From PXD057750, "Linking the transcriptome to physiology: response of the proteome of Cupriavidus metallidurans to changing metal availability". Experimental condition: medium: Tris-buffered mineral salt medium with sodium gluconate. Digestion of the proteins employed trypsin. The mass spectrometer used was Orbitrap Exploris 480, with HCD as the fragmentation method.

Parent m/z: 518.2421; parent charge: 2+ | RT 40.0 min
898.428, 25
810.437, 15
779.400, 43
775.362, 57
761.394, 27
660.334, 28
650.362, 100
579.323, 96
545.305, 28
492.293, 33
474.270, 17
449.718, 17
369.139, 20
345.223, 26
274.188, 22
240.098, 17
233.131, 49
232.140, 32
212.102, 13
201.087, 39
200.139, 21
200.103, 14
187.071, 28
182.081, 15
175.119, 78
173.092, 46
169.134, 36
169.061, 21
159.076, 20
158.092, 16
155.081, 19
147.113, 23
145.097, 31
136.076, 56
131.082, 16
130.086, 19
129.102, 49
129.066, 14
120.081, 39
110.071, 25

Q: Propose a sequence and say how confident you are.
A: M(+15.99)LDDALEGR, 99%

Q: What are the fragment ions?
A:
175.119,y1
775.362,y7
233.131,a2
232.140,y2
660.334,y6
545.305,y5
474.270,y4
158.092,y1-NH3
Likely co-fragmented peptide: EGAEASFAVR (2+), giving b2 187.071, y2 274.188, y3 345.223, y4 492.293, y5 579.323, y6 650.362